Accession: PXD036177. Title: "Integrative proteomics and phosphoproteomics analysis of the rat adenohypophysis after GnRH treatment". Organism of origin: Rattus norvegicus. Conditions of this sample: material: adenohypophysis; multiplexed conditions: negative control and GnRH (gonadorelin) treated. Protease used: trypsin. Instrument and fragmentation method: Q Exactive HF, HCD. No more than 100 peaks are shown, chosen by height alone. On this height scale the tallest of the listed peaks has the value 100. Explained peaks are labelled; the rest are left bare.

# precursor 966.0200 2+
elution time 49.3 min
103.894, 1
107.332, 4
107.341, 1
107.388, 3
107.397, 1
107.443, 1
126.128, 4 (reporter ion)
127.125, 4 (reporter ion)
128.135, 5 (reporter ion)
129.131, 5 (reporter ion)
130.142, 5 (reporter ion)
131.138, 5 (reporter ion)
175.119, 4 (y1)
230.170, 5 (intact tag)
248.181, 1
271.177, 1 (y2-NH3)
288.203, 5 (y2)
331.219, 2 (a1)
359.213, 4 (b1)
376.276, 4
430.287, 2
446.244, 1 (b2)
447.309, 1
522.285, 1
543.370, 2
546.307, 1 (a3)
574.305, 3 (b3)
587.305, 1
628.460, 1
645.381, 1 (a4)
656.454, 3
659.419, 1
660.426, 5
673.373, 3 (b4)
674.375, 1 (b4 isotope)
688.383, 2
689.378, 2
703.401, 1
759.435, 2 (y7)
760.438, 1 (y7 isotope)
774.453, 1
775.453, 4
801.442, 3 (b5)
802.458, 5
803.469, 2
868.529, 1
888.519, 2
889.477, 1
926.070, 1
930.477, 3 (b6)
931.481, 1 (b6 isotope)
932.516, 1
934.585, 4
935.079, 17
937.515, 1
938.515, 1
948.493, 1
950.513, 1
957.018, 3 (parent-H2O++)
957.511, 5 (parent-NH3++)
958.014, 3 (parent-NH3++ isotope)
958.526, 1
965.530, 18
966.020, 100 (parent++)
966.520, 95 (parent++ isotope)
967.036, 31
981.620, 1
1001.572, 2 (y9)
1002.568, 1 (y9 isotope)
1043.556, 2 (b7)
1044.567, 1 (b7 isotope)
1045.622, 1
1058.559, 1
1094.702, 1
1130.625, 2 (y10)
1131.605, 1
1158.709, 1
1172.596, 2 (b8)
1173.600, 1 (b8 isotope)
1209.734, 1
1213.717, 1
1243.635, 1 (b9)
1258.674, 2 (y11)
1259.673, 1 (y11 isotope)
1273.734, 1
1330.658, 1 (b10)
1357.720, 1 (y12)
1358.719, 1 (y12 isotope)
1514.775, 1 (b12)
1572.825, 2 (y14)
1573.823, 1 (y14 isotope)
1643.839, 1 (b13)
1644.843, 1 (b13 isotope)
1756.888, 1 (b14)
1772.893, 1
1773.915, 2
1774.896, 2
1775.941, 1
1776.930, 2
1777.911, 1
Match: [TMT6plex]-ESQVQELEASLAELR
Confidence in the match: high
Modified residues: a TMT 6/10/11-plex tag on the N-terminus | Molecular formula: C79[13C]4H140N21[15N]O30 | Error: +2.3 ppm | Explained intensity: 68% | Bond coverage: 13 of 14 | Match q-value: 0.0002 | Taxon: Rattus norvegicus | Neutral mass: 1930.025 Da